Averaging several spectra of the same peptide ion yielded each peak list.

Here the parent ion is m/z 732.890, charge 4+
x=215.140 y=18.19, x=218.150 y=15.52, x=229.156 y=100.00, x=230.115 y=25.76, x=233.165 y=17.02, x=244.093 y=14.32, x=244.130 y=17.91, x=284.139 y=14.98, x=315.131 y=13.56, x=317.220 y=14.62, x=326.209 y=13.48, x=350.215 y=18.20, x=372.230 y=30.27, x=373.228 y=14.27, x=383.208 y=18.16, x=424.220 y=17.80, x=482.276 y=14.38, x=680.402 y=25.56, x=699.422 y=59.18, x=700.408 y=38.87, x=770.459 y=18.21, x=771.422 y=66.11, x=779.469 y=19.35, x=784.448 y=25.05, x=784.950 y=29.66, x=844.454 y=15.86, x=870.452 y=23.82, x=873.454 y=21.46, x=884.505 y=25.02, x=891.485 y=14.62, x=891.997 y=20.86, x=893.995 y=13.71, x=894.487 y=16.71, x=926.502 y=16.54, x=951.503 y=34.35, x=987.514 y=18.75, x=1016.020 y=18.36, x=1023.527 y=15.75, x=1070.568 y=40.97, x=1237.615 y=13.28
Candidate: AVREIMALADLANRYVDEQAPWVVAK (almost certain)
Mods: none | Theoretical neutral mass: 2927.5327 Da | Intensity explained: 46% | Bonds covered: 13 of 25 | Protein's organism: Escherichia coli | Order taken from the database: A1-A7, A12-Y15, P21-V23, A25-K26
Annotated peaks:
218.150: y2
284.139: int(PW)
317.220: y3
350.215: y6++
383.208: int(PWV)
482.276: int(PWVV)
699.422: y6
770.459: y7
771.422: b7
844.454: b15++
873.454: y15++
884.505: b8
893.995: b16++
894.487: b16++ 13C
951.503: b17++
987.514: y17++
1016.020: b18++
1070.568: b10

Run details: Biological source: Escherichia coli. Precursors were fragmented using HCD.